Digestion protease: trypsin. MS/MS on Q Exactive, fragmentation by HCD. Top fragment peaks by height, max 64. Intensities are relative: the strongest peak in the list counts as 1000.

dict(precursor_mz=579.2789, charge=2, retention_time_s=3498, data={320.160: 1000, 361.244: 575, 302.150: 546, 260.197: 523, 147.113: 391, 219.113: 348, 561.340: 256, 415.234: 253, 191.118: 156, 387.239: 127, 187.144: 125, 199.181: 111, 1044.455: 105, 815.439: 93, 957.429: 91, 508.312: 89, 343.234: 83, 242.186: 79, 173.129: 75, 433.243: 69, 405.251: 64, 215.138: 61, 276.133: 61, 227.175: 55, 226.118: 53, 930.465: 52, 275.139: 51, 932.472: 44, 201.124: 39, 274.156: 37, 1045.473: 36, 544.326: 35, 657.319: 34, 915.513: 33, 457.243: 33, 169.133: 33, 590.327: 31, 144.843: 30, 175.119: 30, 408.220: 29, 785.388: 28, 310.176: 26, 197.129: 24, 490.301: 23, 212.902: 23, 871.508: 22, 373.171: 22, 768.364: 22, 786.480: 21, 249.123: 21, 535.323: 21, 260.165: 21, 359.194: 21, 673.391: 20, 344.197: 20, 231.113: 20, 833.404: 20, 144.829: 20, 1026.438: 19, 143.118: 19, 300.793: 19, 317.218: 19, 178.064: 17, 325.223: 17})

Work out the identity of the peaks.
147.113 (y1+ +K) | 310.176 (y2+ +Y) | 457.243 (y3+ +F) | 657.319 (y5+ +AE) | 785.388 (y6+ +Q) | 957.429 (y8+ +GD) | 1044.455 (y9+ +S) | 201.124 (b2+ +LS) | 373.171 (b4+ +GD) | 320.160 (y5-H2O++) | 768.364 (y6-NH3+) | 1026.438 (y9-H2O+) | 173.129 (a2+)

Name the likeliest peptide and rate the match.
LSGDQAEFYK (confidence 99%)

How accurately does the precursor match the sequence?
The expected m/z is 579.2773, making the error +2.8 ppm.

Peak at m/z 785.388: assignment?
What appears at m/z 785.388 is y6+, namely the last 6 residues (QAEFYK), charge 1+.

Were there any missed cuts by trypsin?
Missed sites: 0.